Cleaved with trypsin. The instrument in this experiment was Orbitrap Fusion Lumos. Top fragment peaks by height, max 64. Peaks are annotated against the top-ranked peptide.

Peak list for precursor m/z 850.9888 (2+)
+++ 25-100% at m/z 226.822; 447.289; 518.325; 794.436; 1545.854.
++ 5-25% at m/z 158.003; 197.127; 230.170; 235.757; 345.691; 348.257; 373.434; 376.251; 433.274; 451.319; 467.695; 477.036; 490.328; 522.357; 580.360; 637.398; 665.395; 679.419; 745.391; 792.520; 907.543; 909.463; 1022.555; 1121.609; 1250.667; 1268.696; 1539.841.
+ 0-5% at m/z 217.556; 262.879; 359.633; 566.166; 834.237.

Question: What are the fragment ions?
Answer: [(433.274, "b1"), (451.319, "y1"), (580.360, "y2"), (679.419, "b3"), (792.520, "y4"), (794.436, "b4"), (907.543, "y5"), (909.463, "b5"), (1022.555, "b6"), (1121.609, "b7"), (1250.667, "b8"), (1268.696, "y8")]

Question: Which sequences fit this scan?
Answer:
1. [+304.2071]-QFVDDLVEK[+304.2071]	0.99

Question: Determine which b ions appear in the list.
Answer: b1, b3, b4, b5, b6, b7 and b8.